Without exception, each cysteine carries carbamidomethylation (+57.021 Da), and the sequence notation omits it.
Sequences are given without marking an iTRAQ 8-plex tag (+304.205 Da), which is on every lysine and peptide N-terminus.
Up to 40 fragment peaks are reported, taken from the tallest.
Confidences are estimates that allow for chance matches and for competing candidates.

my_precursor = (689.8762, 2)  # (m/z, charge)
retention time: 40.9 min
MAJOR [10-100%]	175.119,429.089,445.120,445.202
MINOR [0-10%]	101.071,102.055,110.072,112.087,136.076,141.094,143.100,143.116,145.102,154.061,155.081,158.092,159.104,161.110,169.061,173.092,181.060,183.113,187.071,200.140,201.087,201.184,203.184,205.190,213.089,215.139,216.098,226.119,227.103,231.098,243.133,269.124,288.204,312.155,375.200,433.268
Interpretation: QVTELEAER
Est. probability: 0.90
Other contenders: -
Monoisotopic mass: 1377.7407 Da
Error: -2.0 ppm
Intensity explained: 16%
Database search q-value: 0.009
From protein: TNFAIP3-interacting protein 1 (Tnip1, A6HEJ9)
Measured neutral mass: 1377.738 Da
Assignments: 101.071 [Imm-Q], 102.055 [Imm-E], 112.087 [Imm-R-NH3], 158.092 [y1-NH3], 175.119 [y1], 375.200 [y3], 433.268 [b1]

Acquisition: The sample was taken from Rattus rattus. Sample conditions: material: INS-1E insulinoma cells; strain: INS-1E. Digestion protease: trypsin. Recorded with HCD fragmentation (instrument: LTQ Orbitrap Velos).